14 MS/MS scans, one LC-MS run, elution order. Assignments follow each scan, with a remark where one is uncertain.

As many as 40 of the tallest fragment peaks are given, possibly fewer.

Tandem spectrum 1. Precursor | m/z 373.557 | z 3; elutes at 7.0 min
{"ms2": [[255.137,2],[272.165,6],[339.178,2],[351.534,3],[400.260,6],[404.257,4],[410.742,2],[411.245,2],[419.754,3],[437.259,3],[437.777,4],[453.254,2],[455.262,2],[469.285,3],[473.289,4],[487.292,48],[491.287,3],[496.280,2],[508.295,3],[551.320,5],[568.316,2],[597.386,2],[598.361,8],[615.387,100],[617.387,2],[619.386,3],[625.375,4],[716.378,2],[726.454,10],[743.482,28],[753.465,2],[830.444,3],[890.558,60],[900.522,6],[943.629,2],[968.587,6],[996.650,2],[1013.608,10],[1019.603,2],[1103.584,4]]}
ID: DIFKKSKPR 98%
Marked peaks: 255.137 y2-NH3 | 272.165 y2 | 400.260 y3 | 404.257 internal-FKK | 437.259 y7-NH3^2 | 469.285 y4-H2O | 487.292 y4 | 491.287 internal-FKKS | 597.386 y5-H2O | 598.361 y5-NH3 | 615.387 y5 | 726.454 y6-NH3 | 743.482 y6 | 890.558 y7

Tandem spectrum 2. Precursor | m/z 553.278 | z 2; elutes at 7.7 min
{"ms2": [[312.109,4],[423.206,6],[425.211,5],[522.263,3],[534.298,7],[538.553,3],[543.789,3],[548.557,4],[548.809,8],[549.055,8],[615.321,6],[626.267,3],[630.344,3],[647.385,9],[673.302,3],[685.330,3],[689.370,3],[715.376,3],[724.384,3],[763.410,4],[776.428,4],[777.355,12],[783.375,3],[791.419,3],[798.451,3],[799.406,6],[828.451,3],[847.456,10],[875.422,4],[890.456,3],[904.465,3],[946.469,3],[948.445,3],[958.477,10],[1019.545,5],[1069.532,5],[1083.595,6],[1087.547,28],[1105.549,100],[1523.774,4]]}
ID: EEAELQKMK 90%
Marked peaks: 312.109 b3-H2O | 534.298 y4 | 630.344 y5-NH3 | 647.385 y5 | 776.428 y6 | 847.456 y7 | 958.477 y8-H2O | 1105.549 prec

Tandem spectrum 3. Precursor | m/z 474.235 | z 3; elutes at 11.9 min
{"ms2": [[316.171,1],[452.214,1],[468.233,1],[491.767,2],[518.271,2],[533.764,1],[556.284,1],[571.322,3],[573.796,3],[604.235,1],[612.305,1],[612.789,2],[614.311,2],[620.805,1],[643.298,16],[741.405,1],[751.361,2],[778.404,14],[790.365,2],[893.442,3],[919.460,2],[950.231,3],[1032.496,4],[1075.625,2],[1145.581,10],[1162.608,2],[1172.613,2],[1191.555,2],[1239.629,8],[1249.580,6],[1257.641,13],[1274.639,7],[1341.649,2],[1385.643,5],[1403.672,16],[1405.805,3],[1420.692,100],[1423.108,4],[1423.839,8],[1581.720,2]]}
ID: EELRDFHRRY 95%
Marked peaks: 316.171 y4^2 | 468.233 prec-H2O^3 | 614.311 y4-NH3 | 643.298 b5 | 778.404 y5 | 790.365 b6 | 1032.496 y7-NH3 | 1145.581 y8-NH3 | 1162.608 y8 | 1239.629 b9 | 1274.639 y9-NH3 | 1420.692 prec

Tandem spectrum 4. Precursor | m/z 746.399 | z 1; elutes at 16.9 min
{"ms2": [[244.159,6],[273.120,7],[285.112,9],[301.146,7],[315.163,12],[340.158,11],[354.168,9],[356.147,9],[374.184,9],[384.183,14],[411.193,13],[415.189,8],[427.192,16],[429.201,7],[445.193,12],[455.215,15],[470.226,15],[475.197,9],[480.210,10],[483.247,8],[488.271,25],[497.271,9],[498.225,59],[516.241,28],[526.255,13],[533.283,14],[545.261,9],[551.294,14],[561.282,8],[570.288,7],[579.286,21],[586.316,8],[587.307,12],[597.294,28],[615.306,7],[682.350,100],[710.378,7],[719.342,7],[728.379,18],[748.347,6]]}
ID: AAATGGSVL 95%
Marked peaks: 301.146 internal-AATG | 315.163 b4 | 354.168 b5-H2O | 411.193 b6-H2O | 429.201 b6 | 498.225 b7-H2O | 516.241 b7 | 533.283 y6 | 586.316 y7-H2O | 587.307 a8 | 597.294 b8-H2O | 615.306 b8 | 728.379 prec-H2O

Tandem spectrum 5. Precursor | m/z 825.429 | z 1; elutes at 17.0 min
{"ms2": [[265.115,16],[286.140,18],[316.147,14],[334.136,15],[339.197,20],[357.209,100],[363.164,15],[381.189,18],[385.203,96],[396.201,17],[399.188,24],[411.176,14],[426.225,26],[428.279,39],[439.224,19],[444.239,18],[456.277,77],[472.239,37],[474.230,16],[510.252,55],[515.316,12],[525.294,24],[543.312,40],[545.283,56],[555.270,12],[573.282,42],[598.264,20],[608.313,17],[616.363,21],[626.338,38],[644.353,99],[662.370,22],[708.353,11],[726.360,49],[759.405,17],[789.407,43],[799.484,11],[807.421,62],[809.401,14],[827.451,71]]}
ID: VKEVSTY 90%
Marked peaks: 265.115 y2-H2O | 316.147 internal-EVS | 357.209 b3 | 428.279 a4 | 444.239 internal-KEVS | 456.277 b4 | 515.316 a5 | 525.294 b5-H2O | 543.312 b5 | 598.264 y5 | 616.363 a6 | 626.338 b6-H2O | 644.353 b6 | 708.353 y6-H2O | 726.360 y6 | 807.421 prec-H2O

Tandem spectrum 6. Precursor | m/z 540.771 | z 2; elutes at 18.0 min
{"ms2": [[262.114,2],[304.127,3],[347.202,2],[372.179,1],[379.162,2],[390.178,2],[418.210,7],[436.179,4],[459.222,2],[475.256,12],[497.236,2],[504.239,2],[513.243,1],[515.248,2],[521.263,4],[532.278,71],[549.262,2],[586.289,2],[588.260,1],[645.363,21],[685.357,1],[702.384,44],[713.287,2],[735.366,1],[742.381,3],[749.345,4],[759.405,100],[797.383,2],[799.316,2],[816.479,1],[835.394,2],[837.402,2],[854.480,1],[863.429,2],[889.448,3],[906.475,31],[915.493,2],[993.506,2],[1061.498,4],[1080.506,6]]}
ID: SSFGGLGGGSVR 99%
Marked peaks: 262.114 internal-FGG | 304.127 b3-H2O | 379.162 b4 | 436.179 b5 | 475.256 y5 | 515.248 y6-NH3 | 521.263 a6 | 532.278 y6 | 549.262 b6 | 645.363 y7 | 685.357 y8-NH3 | 702.384 y8 | 742.381 y9-NH3 | 759.405 y9 | 889.448 y10-NH3 | 906.475 y10 | 993.506 y11

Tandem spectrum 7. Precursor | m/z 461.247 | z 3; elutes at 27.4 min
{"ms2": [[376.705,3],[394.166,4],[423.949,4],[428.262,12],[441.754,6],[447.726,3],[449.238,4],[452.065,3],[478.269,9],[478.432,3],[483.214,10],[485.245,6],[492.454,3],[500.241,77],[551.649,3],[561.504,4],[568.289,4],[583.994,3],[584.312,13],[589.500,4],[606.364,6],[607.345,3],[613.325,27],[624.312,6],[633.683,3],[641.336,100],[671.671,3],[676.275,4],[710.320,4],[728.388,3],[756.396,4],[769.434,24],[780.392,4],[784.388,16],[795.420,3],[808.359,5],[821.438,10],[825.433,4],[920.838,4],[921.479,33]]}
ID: REVDIKGVFRY 90%
Marked peaks: 376.705 y6-NH3^2 | 441.754 y7^2 | 483.214 b4-NH3 | 485.245 y3 | 500.241 b4 | 584.312 y4 | 613.325 b5 | 624.312 y5-NH3 | 641.336 y5 | 769.434 y6

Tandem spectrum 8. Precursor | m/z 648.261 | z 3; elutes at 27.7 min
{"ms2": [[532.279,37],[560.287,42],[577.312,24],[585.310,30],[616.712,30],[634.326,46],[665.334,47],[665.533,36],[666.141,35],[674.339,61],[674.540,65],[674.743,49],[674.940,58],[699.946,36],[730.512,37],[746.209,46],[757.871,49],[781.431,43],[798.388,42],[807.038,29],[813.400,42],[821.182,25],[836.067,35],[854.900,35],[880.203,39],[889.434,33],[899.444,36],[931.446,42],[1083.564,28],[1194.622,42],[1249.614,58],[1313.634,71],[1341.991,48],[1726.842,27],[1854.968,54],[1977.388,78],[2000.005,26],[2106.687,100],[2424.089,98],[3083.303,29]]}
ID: no confident match

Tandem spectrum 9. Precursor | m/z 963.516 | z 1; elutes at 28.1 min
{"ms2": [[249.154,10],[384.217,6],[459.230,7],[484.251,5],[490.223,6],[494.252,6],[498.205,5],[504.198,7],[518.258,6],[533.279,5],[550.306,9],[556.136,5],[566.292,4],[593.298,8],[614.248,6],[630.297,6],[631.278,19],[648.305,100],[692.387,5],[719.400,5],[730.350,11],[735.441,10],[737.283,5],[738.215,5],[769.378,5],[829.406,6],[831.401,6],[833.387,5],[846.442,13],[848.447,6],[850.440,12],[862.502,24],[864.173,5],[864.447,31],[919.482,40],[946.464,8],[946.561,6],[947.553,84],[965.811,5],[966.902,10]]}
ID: TRAFGDVVV 90%
Marked peaks: 459.230 b4-NH3 | 533.279 b5 | 630.297 b6-H2O | 631.278 b6-NH3 | 648.305 b6 | 730.350 b7-NH3 | 829.406 b8-NH3 | 846.442 b8 | 862.502 y8 | 946.464 prec-NH3

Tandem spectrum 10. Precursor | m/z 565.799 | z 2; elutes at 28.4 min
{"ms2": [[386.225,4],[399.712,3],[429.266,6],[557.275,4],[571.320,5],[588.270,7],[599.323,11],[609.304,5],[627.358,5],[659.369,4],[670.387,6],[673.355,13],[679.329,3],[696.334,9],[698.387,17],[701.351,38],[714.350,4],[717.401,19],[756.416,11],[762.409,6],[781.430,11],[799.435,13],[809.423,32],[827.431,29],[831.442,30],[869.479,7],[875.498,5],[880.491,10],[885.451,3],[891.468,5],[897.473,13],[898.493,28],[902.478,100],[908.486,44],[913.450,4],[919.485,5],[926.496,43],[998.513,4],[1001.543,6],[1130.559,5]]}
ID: EVANGRSLVW 99%
Marked peaks: 557.275 prec-NH3^2 | 609.304 b6-H2O | 696.334 b7-H2O | 714.350 b7 | 717.401 y6 | 799.435 a8 | 809.423 b8-H2O | 827.431 b8 | 831.442 y7 | 885.451 y8-NH3 | 898.493 a9 | 902.478 y8 | 908.486 b9-H2O | 926.496 b9 | 1001.543 y9

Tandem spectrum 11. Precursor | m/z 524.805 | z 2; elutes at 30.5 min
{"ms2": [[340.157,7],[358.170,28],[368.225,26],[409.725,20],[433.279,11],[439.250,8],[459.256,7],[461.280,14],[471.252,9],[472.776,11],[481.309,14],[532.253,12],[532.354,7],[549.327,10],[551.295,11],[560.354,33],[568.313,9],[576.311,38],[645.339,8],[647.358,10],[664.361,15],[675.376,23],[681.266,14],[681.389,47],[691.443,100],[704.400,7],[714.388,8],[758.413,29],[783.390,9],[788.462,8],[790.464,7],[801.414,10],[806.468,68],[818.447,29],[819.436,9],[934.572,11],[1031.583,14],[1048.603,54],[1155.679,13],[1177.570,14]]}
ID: NKDPILHVL 99%
Marked peaks: 340.157 b3-H2O | 358.170 b3 | 368.225 y3 | 409.725 b7^2 | 439.250 internal-DPIL | 459.256 b8^2 | 461.280 internal-PILH | 481.309 y4 | 560.354 internal-PILHV | 568.313 b5 | 664.361 b6-NH3 | 681.389 b6 | 691.443 y6 | 788.462 y7-H2O | 801.414 b7-NH3 | 806.468 y7 | 818.447 b7 | 934.572 y8 | 1048.603 prec

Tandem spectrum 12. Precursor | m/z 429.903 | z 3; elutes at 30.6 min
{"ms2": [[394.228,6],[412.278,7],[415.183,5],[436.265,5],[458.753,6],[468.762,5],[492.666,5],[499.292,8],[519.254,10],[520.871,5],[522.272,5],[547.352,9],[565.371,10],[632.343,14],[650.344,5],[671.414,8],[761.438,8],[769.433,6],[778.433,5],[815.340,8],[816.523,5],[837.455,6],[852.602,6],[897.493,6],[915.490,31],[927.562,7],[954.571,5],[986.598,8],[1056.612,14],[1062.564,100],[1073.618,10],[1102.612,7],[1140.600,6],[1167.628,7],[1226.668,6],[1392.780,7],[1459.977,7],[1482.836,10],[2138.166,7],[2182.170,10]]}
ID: no reliable match

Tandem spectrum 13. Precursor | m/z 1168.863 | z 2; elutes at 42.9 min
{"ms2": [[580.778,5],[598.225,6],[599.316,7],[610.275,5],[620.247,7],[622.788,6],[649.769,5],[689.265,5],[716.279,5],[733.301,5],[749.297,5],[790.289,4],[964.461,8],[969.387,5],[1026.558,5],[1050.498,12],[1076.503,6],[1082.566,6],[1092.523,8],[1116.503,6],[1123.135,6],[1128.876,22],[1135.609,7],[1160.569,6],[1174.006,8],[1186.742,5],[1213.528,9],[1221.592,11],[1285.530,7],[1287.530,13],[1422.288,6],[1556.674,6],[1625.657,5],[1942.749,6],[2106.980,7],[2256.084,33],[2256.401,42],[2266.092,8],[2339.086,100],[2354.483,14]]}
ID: not identified

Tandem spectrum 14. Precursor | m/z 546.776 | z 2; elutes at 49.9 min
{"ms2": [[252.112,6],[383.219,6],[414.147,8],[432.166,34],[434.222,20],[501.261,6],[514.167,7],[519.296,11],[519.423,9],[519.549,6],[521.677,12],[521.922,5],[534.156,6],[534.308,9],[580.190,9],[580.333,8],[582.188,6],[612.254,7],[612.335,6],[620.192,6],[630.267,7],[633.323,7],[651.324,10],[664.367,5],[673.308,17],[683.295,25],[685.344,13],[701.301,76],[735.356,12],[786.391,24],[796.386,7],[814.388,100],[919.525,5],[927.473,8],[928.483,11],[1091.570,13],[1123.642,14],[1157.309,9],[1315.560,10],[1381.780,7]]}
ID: no peptide assigned

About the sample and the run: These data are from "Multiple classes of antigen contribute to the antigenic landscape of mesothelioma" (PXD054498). The sample derives from Homo sapiens. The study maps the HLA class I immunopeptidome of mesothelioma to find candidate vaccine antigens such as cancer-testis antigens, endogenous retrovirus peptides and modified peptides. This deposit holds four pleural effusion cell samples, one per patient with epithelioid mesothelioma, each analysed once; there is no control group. Recorded for this sample: material: pleural effusion cells; clinical group: epithelioid malignant pleural mesothelioma; extract: HLA class I peptides (W6/32 immunoprecipitation). Peptides analyzed as is, no protease digest. Run on Bruker Daltonics timsTOF series.